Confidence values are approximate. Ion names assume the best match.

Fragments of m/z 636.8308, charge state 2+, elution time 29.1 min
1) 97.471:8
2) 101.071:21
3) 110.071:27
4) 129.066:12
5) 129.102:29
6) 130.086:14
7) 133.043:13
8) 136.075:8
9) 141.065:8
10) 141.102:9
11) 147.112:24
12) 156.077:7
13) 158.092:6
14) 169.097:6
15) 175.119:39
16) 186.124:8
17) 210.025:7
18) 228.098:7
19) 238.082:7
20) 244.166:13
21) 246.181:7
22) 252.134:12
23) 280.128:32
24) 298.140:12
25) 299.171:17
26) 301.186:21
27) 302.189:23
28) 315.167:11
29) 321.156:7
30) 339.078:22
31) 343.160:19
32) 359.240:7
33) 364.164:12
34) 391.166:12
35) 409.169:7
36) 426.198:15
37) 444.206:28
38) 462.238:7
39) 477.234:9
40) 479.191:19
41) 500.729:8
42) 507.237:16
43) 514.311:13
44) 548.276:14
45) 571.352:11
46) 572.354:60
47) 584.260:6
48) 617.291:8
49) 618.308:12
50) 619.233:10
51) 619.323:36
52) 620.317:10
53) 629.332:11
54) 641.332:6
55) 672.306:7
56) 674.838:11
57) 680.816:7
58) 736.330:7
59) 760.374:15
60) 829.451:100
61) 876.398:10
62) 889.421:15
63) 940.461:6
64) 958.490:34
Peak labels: y1-NH3 = 158.092, y1 = 175.119, b2-NH3 = 298.140, b2 = 315.167, b3-H2O = 426.198, b3 = 444.206, y4 = 477.234, y5 = 548.276, y6 = 619.323, y8 = 829.451, y9 = 958.490
Putative peptide: (cam)-EKEPIAASTNR (tentative, 40%); EK(cam)EPIAASTNR (doubtful, 30%)
Localization is not certain.

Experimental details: The origin of the sample is Mus musculus. Cleavage enzyme: trypsin. Spectra were acquired by HCD fragmentation; the instrument was Q Exactive Plus.